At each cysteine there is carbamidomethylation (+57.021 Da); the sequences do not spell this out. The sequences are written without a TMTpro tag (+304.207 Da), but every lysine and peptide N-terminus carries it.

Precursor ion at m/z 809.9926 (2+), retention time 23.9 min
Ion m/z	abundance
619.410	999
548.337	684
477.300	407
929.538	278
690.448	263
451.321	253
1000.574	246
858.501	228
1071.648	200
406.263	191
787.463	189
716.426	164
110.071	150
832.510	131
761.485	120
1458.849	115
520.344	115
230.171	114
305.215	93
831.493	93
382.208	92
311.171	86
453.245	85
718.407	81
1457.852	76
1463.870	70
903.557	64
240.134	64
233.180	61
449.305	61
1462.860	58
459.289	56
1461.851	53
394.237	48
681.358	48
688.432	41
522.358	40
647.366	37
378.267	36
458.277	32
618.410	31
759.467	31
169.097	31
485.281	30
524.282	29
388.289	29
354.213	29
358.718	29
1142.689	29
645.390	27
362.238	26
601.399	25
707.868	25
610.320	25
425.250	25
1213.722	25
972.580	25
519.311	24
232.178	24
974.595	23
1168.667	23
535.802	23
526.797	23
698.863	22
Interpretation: TAAPAAAAAPAK, 99%
Modifications: only the fixed ones
Calculated mass: 1617.9699 Da
Matched intensity: 77%
Backbone bonds with an ion: 11 of 11
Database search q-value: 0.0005
Measured neutral mass: 1617.971 Da
Termini: one end was not made by the enzyme
Order taken from the database: none
Annotated peaks:
169.097 → internal AP
240.134 → internal AAP
305.215 → whole tag
311.171 → internal AAPA
378.267 → a1
382.208 → internal PAAAA
406.263 → b1
449.305 → a2
451.321 → y1
453.245 → internal PAAAAA
459.289 → b2-H2O
477.300 → b2
520.344 → a3
522.358 → y2
548.337 → b3
601.399 → y3-H2O
619.410 → y3
645.390 → b4
688.432 → a5
690.448 → y4
716.426 → b5
759.467 → a6
761.485 → y5
787.463 → b6
858.501 → b7
903.557 → y7
929.538 → b8
972.580 → a9
974.595 → y8
1000.574 → b9
1071.648 → y9
1142.689 → y10
1168.667 → b11
1213.722 → y11

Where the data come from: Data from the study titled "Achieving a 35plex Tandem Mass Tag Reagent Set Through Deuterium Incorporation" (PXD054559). The sample was taken from Homo sapiens. Sample details: material: cells. Digestion enzyme: trypsin. Peptides were fragmented with HCD.